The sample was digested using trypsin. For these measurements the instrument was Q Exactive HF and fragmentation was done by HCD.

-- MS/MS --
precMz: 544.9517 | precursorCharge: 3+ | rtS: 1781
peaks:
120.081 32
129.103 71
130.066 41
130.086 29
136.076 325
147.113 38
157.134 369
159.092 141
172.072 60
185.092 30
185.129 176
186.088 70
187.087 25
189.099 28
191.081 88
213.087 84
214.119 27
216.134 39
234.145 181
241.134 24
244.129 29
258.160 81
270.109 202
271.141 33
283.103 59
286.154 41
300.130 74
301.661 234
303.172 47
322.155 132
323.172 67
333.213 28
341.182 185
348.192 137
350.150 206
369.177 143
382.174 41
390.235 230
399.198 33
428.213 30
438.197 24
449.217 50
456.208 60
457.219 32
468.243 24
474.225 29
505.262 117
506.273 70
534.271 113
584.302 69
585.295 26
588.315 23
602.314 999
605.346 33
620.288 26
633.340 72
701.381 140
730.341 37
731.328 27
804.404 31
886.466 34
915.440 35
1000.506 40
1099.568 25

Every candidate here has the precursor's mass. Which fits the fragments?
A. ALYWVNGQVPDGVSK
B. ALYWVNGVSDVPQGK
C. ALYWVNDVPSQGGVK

Choose A, ALYWVNGQVPDGVSK. b and y ions matched in the spectrum: 16 for A, 9 for B and 8 for C.

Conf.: 99%
Ions assigned: y1-H2O+ at 129.10, y1-NH3+ at 130.09, Imm-Y at 136.08, y1+ at 147.11, a2+ at 157.13, Imm-W at 159.09, int(NG) at 172.07, int(PD-CO) at 185.09, b2+ at 185.13, int(GQ) at 186.09, int(PD) at 213.09, int(VN) at 214.12, y2-H2O+ at 216.13, y2+ at 234.15, y5-H2O++ at 244.13, int(WV-CO) at 258.16, int(PDG) at 270.11, int(VNG) at 271.14, int(WV) at 286.15, int(NGQ) at 300.13, y6++ at 301.66, int(YW-CO) at 322.16, y3+ at 333.21, b3+ at 348.19, int(YW) at 350.15, int(VPDG) at 369.18, y4+ at 390.24, int(VNGQ) at 399.20, int(YWV) at 449.22, int(PDGVS) at 456.21, int(WVNG) at 457.22, y5+ at 505.26, a4+ at 506.27, b4+ at 534.27, y6-H2O+ at 584.30, y6+ at 602.31, a5+ at 605.35, b5+ at 633.34, y7+ at 701.38, b7+ at 804.40, y9+ at 886.47, b8-NH3+ at 915.44, y10+ at 1000.51, y11+ at 1099.57